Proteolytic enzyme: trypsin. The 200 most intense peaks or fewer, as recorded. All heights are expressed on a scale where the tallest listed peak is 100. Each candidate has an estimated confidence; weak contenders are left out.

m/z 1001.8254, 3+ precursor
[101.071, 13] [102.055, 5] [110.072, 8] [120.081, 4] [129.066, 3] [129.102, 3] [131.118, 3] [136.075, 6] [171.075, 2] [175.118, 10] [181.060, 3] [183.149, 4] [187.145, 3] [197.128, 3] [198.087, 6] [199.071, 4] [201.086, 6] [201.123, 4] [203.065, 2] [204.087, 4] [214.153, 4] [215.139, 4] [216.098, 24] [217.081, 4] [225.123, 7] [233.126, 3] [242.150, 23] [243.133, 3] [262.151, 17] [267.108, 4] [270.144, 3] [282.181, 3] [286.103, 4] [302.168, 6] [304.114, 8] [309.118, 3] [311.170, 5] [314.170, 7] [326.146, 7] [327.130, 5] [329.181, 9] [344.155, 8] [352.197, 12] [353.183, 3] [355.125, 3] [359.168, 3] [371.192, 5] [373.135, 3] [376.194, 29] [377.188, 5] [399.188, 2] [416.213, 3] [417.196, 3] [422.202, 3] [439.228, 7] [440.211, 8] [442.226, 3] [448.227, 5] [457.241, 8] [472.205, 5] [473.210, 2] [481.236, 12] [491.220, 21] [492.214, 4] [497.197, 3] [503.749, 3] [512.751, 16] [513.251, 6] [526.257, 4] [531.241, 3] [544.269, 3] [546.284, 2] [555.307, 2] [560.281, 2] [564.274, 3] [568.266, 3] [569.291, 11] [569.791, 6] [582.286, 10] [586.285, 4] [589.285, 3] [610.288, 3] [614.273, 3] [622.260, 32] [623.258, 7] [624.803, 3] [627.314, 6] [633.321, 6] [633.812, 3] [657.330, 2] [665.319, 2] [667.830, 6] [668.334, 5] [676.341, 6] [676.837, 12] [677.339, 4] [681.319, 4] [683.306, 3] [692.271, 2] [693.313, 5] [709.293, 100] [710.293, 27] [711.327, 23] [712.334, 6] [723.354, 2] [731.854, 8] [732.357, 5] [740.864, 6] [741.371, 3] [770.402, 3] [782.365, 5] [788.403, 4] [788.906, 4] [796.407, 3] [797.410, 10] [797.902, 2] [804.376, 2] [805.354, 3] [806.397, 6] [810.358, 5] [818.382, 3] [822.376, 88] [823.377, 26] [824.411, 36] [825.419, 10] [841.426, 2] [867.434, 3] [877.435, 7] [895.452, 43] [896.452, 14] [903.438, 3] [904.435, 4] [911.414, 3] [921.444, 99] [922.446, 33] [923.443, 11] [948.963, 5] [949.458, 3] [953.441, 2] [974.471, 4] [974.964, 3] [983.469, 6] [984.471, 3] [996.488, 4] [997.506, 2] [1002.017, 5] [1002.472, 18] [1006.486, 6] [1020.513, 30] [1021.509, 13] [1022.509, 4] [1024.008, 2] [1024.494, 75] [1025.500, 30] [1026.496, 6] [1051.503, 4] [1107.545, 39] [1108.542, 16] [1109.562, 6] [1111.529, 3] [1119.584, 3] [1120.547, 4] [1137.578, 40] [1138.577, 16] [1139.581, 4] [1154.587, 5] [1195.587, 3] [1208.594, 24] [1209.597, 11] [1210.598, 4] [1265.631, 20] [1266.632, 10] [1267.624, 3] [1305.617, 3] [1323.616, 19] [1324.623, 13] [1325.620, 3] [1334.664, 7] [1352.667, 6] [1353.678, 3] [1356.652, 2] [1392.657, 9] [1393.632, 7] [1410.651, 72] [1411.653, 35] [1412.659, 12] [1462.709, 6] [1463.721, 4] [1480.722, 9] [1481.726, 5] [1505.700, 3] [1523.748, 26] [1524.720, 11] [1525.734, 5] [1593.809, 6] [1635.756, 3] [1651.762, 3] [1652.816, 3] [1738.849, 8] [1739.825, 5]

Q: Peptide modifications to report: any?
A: The answer is no.

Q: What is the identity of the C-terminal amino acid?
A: Arginine, written R.

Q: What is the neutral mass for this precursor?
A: 3002.454 Da = 3 × (m/z − 1.00728).

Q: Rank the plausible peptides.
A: TLHETELAELQSQISDTSVVLSMDNSR
Probability: 0.99
Could also be: none

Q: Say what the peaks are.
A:
m/z 175.118: y1+
m/z 262.151: y2+
m/z 376.194: y3+
m/z 491.220: y4+
m/z 622.260: y5+
m/z 709.293: y6+
m/z 822.376: y7+
m/z 921.444: y8+
m/z 1020.513: y9+
m/z 1107.545: y10+
m/z 1208.594: y11+
m/z 1323.616: y12+
m/z 1410.651: y13+
m/z 1523.748: y14+
m/z 215.139: b2+
m/z 352.197: b3+
m/z 481.236: b4+
m/z 582.286: b5+
m/z 711.327: b6+
m/z 824.411: b7+
m/z 895.452: b8+
m/z 448.227: b8++
m/z 1024.494: b9+
m/z 512.751: b9++
m/z 1137.578: b10+
m/z 569.291: b10++
m/z 1265.631: b11+
m/z 633.321: b11++
m/z 1352.667: b12+
m/z 676.837: b12++
m/z 1480.722: b13+
m/z 740.864: b13++
m/z 1593.809: b14+
m/z 797.410: b14++
m/z 948.963: b17++
m/z 359.168: y3-NH3+
m/z 473.210: y4-H2O+
m/z 692.271: y6-NH3+
m/z 805.354: y7-NH3+
m/z 903.438: y8-H2O+
m/z 1305.617: y12-H2O+
m/z 1393.632: y13-NH3+
m/z 197.128: b2-H2O+
m/z 564.274: b5-H2O+
m/z 693.313: b6-H2O+
m/z 806.397: b7-H2O+
m/z 877.435: b8-H2O+
m/z 439.228: b8-H2O++
m/z 1006.486: b9-H2O+
m/z 503.749: b9-H2O++
m/z 560.281: b10-H2O++
m/z 624.803: b11-NH3++
m/z 1334.664: b12-H2O+
m/z 667.830: b12-H2O++
m/z 1462.709: b13-H2O+
m/z 731.854: b13-H2O++
m/z 788.403: b14-H2O++
m/z 983.469: b18-H2O++
m/z 187.145: a2+
m/z 198.087: internal QS-H2O
m/z 199.071: internal DT-H2O
m/z 201.086: internal AE
m/z 201.123: internal IS
m/z 203.065: internal SD
m/z 214.153: internal LQ-CO
m/z 216.098: internal QS
m/z 217.081: internal DT
m/z 225.123: internal EL-H2O
m/z 242.150: internal LQ
m/z 243.133: internal EL
m/z 267.108: internal HE
m/z 286.103: internal SDT-H2O
m/z 304.114: internal SDT
m/z 311.170: internal LQS-H2O
m/z 314.170: internal ELA
m/z 326.146: internal QSQ-H2O
m/z 329.181: internal LQS
m/z 344.155: internal QSQ
m/z 353.183: internal ELQ-H2O
m/z 371.192: internal ELQ
m/z 416.213: internal SQIS
m/z 417.196: internal ISDT
m/z 442.226: internal AELQ
m/z 457.241: internal LQSQ
m/z 497.197: internal HETE
m/z 101.071: imm Q
m/z 102.055: imm E
m/z 110.072: imm H
m/z 513.251: b9++ 13C
m/z 569.791: b10++ 13C
m/z 623.258: y5+ 13C
m/z 668.334: b12-H2O++ 13C
m/z 677.339: b12++ 13C
m/z 710.293: y6+ 13C
m/z 712.334: b6+ 13C
m/z 732.357: b13-H2O++ 13C
m/z 741.371: b13++ 13C
m/z 788.906: b14-H2O++ 13C
m/z 823.377: y7+ 13C
m/z 825.419: b7+ 13C
m/z 896.452: b8+ 13C
m/z 922.446: y8+ 13C
m/z 923.443: y8+ 13C2
m/z 949.458: b17++ 13C
m/z 1021.509: y9+ 13C
m/z 1022.509: y9+ 13C2
m/z 1025.500: b9+ 13C
m/z 1026.496: b9+ 13C2
m/z 1108.542: y10+ 13C
m/z 1138.577: b10+ 13C
m/z 1139.581: b10+ 13C2
m/z 1209.597: y11+ 13C
m/z 1210.598: y11+ 13C2
m/z 1266.632: b11+ 13C
m/z 1324.623: y12+ 13C
m/z 1325.620: y12+ 13C2
m/z 1353.678: b12+ 13C
m/z 1411.653: y13+ 13C
m/z 1412.659: y13+ 13C2
m/z 1463.721: b13-H2O+ 13C
m/z 1481.726: b13+ 13C

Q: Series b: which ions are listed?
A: b2, b3, b4, b5, b6, b7, b8, b9, b10, b11, b12, b13, b14 and b17.

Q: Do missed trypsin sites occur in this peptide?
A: The peptide contains none.